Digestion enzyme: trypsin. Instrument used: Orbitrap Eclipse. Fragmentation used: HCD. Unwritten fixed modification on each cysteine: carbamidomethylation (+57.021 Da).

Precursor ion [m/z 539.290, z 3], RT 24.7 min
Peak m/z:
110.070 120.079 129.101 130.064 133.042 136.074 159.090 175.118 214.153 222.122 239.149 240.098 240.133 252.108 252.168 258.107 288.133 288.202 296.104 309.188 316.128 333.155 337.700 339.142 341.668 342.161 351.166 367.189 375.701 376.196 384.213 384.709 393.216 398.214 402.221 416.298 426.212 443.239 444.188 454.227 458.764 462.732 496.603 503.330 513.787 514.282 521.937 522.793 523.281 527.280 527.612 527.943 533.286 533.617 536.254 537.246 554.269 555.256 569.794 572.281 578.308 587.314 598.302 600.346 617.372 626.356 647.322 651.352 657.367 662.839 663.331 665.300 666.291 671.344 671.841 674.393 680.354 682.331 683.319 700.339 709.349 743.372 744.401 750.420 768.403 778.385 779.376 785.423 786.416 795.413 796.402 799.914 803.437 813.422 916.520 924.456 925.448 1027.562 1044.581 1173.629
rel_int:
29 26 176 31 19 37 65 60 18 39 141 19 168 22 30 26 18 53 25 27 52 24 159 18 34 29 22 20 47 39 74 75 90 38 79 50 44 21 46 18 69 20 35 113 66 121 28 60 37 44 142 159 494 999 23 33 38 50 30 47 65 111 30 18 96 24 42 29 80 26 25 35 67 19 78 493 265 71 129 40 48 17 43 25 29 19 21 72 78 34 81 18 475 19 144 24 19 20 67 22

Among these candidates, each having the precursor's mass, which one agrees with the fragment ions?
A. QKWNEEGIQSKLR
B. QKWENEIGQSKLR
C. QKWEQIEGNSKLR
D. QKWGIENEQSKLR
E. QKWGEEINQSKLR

(C)
Matched b and y ions: 11 for A, 14 for B, 24 for C, 11 for D and 11 for E.

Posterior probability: 0.99
Ions assigned:
- b2-H2O++, 120.079
- imm W, 159.090
- y1, 175.118
- b3++, 222.122
- b2-H2O, 239.149
- int(EQ-H2O), 240.098
- b2-NH3, 240.133
- y4++, 252.168
- int(EQ), 258.107
- int(WE-CO), 288.133
- y2, 288.202
- y5++, 309.188
- int(WE), 316.128
- y6++, 337.700
- b5-H2O++, 341.668
- b5-NH3++, 342.161
- y7-H2O++, 393.216
- b6-H2O++, 398.214
- y7++, 402.221
- y3, 416.298
- b3-NH3, 426.212
- b3, 443.239
- int(WEQ), 444.188
- y8++, 458.764
- b7-H2O++, 462.732
- y12+++, 496.603
- y4, 503.330
- y9-H2O++, 513.787
- y9-NH3++, 514.282
- y9++, 522.793
- p-H2O+++, 533.286
- p-NH3+++, 533.617
- b4-H2O, 554.269
- b4-NH3, 555.256
- b4, 572.281
- y10-H2O++, 578.308
- y10++, 587.314
- y5-NH3, 600.346
- y5, 617.372
- y6-NH3, 657.367
- y11-H2O++, 671.344
- y11-NH3++, 671.841
- y6, 674.393
- y11++, 680.354
- b5-H2O, 682.331
- b5-NH3, 683.319
- b5, 700.339
- y12++, 744.401
- y7-H2O, 785.423
- y7-NH3, 786.416
- b6-H2O, 795.413
- b6-NH3, 796.402
- y7, 803.437
- b6, 813.422
- y8, 916.520
- b7-H2O, 924.456
- b7-NH3, 925.448
- y9, 1044.581
- y10, 1173.629